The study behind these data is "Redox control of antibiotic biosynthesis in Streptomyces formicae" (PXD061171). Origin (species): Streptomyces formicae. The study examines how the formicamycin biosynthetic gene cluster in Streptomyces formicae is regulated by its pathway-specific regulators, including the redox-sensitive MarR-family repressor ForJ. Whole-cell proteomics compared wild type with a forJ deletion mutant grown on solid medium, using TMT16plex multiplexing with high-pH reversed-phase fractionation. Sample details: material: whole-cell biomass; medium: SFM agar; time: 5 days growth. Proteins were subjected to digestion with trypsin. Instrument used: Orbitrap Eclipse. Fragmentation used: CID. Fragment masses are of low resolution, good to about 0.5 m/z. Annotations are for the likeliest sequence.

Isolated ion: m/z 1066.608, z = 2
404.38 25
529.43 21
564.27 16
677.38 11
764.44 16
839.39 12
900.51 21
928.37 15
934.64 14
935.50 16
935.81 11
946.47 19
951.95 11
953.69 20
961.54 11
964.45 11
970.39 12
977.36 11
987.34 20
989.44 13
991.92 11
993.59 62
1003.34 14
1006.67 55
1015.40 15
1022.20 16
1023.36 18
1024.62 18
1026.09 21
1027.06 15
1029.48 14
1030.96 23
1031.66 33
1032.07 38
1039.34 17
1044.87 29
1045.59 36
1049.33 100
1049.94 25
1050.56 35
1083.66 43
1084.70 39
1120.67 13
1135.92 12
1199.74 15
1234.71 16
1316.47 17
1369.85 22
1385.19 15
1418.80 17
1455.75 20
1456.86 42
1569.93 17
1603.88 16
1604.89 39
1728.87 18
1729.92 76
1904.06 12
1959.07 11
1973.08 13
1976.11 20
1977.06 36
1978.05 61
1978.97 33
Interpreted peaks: 529.43 is y_4 | 1083.66 is y_10 | 1455.75 is y_14 | 1728.87 is y_16 +C[+57.0215]L | 404.38 is b_1 +[+304.2071]-V | 564.27 is b_2 +C[+57.0215] | 677.38 is b_3 +L | 764.44 is b_4 +S | 934.64 is b_6 +GL | 1049.33 is b_7 +D | 1120.67 is b_8 +A | 1603.88 is b_13 | 1031.66 is b_7-18
Ranked matches:
1. [+304.2071]-VC[+57.0215]LSGLDAIALADQLIR, probability 99%
Chemical formula: C87[13C]7H163N23[15N]2O28S | Measured neutral mass: 2131.201 Da | Order not fixed by the main ion series: G5-L6, I9-D13, Q14-R17